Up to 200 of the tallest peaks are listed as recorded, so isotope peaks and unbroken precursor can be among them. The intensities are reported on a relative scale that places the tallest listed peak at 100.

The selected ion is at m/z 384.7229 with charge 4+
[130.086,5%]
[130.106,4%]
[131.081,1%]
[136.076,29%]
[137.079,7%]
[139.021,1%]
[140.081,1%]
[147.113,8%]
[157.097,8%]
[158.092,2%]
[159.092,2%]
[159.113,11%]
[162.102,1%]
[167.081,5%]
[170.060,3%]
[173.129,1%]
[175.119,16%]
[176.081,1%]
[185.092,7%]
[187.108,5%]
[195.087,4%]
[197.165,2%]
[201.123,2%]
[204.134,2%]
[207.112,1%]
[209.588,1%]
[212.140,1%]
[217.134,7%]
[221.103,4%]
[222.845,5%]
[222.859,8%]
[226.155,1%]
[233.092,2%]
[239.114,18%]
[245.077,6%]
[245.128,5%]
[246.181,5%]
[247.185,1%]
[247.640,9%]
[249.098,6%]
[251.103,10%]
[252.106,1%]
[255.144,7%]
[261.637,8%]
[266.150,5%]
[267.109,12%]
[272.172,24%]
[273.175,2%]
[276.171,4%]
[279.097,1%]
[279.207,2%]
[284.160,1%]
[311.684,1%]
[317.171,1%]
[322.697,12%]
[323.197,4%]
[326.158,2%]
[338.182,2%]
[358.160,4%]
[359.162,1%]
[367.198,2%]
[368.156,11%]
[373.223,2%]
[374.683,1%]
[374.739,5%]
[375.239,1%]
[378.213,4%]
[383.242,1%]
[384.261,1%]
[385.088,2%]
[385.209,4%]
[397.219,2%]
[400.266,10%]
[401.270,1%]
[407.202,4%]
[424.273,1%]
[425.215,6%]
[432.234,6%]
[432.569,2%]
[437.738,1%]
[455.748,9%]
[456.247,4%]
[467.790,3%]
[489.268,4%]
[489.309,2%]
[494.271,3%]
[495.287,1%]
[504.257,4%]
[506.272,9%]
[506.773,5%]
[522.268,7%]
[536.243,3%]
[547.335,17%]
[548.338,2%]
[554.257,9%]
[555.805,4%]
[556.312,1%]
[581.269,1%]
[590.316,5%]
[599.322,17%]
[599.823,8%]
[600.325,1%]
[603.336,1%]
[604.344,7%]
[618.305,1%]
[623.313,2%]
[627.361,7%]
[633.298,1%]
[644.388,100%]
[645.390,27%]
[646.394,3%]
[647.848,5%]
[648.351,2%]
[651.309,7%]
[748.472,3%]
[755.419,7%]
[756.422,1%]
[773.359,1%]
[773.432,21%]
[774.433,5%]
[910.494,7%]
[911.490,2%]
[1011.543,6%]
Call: IKPSVTHEPFKPR, confident, 99%
Modifications: none
Molecular formula: C71H114N20O18
Species: Cajanus cajan
Residues whose order the peaks leave open: I1-K2
Marked peaks:
ion	m/z
y1	175.119
y2	272.172
y3	400.266
y4	547.335
y5	644.388
y5 2+	322.697
y6	773.432
y7	910.494
y7 2+	455.748
y8	1011.543
y8 2+	506.272
y9 2+	555.805
y10 2+	599.322
y11 2+	647.848
y11 3+	432.234
y1-NH3	158.092
y2-NH3	255.144
y5-NH3	627.361
y6-H2O	755.419
y6-H2O 2+	378.213
y10-H2O 2+	590.316
b7-H2O 2+	373.223
b8-H2O 2+	437.738
internal PS-CO	157.097
internal SV-CO	159.113
internal PS-H2O	167.081
internal VT-CO	173.129
internal PS	185.092
internal SV	187.108
internal VT	201.123
internal PF-CO	217.134
internal TH-H2O	221.103
internal KP	226.155
internal TH	239.114
internal PF	245.128
internal HE-H2O	249.098
internal PSV-H2O	266.150
internal HE	267.109
internal FK	276.171
internal PSV	284.160
internal VTH	338.182
internal THE	368.156
internal PSVT	385.209
internal SVTH	425.215
internal PSVTH	522.268
internal PSVTHE	651.309
y2 isotope	273.175
y5 2+ isotope	323.197
y3 isotope	401.270
y11 3+ isotope	432.569
y7 2+ isotope	456.247
y8 2+ isotope	506.773
y4 isotope	548.338
y9 2+ isotope	556.312
y10 2+ isotope	599.823
y10 2+ 2nd isotope	600.325
y5 isotope	645.390
y5 2nd isotope	646.394
y11 2+ isotope	648.351
y6-H2O isotope	756.422
y6 isotope	774.433
y7 isotope	911.490

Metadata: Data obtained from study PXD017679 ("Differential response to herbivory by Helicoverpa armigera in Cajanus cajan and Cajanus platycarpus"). The sample derives from Cajanus cajan. Experimental condition: material: leaf. The protein sample was treated with trypsin for digestion. Spectra from Q Exactive HF.